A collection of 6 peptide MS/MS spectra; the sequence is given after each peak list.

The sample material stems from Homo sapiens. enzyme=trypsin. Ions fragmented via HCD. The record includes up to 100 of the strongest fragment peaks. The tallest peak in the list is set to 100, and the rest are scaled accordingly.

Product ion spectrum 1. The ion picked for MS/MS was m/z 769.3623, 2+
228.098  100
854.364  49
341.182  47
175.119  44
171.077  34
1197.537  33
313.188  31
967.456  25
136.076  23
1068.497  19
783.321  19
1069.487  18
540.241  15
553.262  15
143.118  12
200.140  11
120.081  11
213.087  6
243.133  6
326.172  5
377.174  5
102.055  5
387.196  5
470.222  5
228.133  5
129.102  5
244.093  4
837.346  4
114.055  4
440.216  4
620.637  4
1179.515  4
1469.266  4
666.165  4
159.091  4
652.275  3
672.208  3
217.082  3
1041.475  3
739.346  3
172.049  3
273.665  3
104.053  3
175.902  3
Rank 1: (+42.01)-AGGIETIANEYSDR
Probability: 99%
Monoisotopic mass: 1536.7056 Da
Organism: Homo sapiens
Residues whose order the peaks leave open: N9-E10, S12-D13
Peak labels: imm E 102.055; b1 114.055; imm Y 136.076; b2 171.077; y1 175.119; b3 228.098; internal GGI 228.133; internal IE 243.133; internal NE 244.093; a4 313.188; b4 341.182; y3 377.174; b5 470.222; y4 540.241; b6-H2O 553.262; y6 783.321; y7 854.364; y8 967.456; y9 1068.497; y10 1197.537

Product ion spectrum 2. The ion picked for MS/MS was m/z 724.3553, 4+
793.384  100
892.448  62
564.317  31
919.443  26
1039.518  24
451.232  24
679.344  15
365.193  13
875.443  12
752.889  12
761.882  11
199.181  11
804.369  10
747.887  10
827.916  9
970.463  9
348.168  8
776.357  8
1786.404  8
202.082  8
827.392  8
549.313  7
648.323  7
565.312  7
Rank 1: QVHPDTGISSKAMGIMNSFVNDIFER selected as M+1
Probability: 90%
Monoisotopic mass: 2892.3898 Da
Residues whose order the peaks leave open: Q1-H3, P4-I15, N17-S18, F24-R26
Peak labels: internal NS 202.082; b3-NH3 348.168; b3 365.193; y3 451.232; y4 564.317; y5 679.344; b15-H2O(2+) 752.889; b15(2+) 761.882; y6-NH3 776.357; y6 793.384; b16(2+) 827.392; y7-NH3 875.443; y7 892.448; b18-NH3(2+) 919.443; y8 1039.518

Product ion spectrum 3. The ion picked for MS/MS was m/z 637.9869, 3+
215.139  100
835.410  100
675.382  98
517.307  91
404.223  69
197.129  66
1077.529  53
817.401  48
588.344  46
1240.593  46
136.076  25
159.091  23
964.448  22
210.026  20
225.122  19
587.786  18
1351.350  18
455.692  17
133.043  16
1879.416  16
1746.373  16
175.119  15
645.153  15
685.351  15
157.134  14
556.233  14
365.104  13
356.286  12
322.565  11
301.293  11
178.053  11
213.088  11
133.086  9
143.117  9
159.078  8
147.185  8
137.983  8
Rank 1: EIDSVKYLEC(+57.02)SALTQR
Probability: 99%
Monoisotopic mass: 1910.9408 Da
Organism: Homo sapiens
Residues whose order the peaks leave open: E1-K6, E9-C10, T14-Q15
Peak labels: imm C(cam) 133.043; imm Y 136.076; y1 175.119; a2 215.139; b2-H2O 225.122; y3 404.223; y4 517.307; y5 588.344; y6 675.382; b7-H2O 817.401; b7 835.410; y8 964.448; y10 1240.593

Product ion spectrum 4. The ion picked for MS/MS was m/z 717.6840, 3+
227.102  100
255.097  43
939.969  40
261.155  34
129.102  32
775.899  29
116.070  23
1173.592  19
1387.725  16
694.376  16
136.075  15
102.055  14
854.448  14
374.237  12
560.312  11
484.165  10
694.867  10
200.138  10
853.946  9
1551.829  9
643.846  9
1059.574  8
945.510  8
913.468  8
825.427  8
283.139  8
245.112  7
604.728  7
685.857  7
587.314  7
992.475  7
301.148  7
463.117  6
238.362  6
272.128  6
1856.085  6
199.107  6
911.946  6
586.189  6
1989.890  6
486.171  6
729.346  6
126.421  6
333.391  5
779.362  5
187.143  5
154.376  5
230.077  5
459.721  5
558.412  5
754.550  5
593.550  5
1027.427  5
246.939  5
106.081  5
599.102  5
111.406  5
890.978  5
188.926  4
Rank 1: (+42.01)-TEGDGVYTLNNEKQWINK
Probability: 99%
Monoisotopic mass: 2150.0280 Da
Organism: Homo sapiens
Residues whose order the peaks leave open: T1-E2, G3-D4, E12-Q14, N17-K18
Peak labels: imm E 102.055; a1 116.070; y1-H2O 129.102; imm Y 136.075; internal GDG 230.077; a2 245.112; b2-H2O 255.097; y2 261.155; y3 374.237; b5-H2O 484.165; y4 560.312; y9(2+) 587.314; y10(2+) 643.846; y11-NH3(2+) 685.857; y11(2+) 694.376; y12(2+) 775.899; y13(2+) 825.427; y14(2+) 853.946; y14(2+) iso1 854.448; y16(2+) 939.969; y7 945.510; y8 1059.574; y9 1173.592; y11 1387.725

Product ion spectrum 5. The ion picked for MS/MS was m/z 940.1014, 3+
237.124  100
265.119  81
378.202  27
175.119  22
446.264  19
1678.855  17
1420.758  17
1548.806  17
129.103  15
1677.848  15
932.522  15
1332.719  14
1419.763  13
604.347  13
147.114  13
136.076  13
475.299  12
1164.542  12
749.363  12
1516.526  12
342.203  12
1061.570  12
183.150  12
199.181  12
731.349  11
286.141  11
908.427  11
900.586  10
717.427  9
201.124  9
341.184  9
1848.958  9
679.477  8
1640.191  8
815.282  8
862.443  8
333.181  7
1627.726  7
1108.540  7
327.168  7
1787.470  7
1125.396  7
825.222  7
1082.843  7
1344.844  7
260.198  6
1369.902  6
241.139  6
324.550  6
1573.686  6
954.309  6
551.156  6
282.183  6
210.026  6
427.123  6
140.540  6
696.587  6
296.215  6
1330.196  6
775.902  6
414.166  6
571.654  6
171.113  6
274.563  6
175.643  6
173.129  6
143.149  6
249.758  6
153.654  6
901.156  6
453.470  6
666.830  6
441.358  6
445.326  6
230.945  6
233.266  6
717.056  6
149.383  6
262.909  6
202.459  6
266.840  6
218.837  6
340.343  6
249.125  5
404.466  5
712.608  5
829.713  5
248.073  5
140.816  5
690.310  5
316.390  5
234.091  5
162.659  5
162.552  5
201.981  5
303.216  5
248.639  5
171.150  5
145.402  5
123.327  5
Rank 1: TYLLDGSC(+57.02)MVEESGTLESQLEATKR selected as M+1
Probability: 90%
Monoisotopic mass: 2816.3208 Da
Organism: Homo sapiens
Residues whose order the peaks leave open: T1-Y2, L4-V10, G14-L16, S18-Q19, A22-T23
Peak labels: imm Y 136.076; y1 175.119; a2 237.124; b2 265.119; internal LDG 286.141; y2 303.216; internal LLD 342.203; b3 378.202; y4 475.299; y5 604.347; y6 717.427; y8 932.522; y9 1061.570; y12 1332.719; y13 1419.763; y13 iso1 1420.758; y14 1548.806; y15 1677.848; y15 iso1 1678.855

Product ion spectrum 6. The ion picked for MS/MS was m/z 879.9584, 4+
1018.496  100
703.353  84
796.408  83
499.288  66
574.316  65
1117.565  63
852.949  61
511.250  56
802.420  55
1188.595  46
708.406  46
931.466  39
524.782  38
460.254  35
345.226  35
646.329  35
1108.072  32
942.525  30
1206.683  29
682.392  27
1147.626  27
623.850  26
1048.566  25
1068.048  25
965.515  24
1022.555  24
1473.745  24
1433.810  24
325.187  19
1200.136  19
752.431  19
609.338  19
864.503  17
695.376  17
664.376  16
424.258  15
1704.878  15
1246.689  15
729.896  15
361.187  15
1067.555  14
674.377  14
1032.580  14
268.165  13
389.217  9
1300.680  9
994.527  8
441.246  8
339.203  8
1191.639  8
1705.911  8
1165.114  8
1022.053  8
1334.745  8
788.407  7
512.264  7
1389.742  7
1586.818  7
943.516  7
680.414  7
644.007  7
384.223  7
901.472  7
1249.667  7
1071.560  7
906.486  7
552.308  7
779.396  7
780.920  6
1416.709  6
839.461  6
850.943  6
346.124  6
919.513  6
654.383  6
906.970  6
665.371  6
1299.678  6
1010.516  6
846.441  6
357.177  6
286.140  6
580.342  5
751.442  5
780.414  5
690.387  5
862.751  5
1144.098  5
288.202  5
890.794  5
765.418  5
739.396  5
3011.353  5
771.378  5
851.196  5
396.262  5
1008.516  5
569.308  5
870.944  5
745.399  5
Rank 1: GHSTRPLAVEVVTEDLPQLGDLAVSEVGWDGLR selected as M+1
Probability: 90%
Monoisotopic mass: 3514.8056 Da
Organism: Homo sapiens
Residues whose order the peaks leave open: G1-V9, E14-D15, L32-R33
Peak labels: internal LGD 286.140; y2 288.202; internal LPQ 339.203; y3 345.226; internal TED 346.124; internal GDLA 357.177; y4 460.254; internal PQLGD 511.250; b10(2+) 524.782; b11(2+) 574.316; b12(2+) 623.850; b18(3+) 644.007; y5 646.329; b13-H2O(2+) 665.371; b13(2+) 674.377; y6 703.353; b14-H2O(2+) 729.896; b15(2+) 796.408; y7 802.420; b16(2+) 852.949; b17(2+) 901.472; b9 919.513; y8 931.466; b18(2+) 965.515; y9 1018.496; b19(2+) 1022.053; b19(2+) iso1 1022.555; b10 1048.566; b21(2+) 1108.072; y10 1117.565; b11 1147.626; y11 1188.595; b23(2+) 1200.136; b12 1246.689; b24(2+) 1249.667; y13 1416.709; y14 1473.745; y15 1586.818; b16 1704.878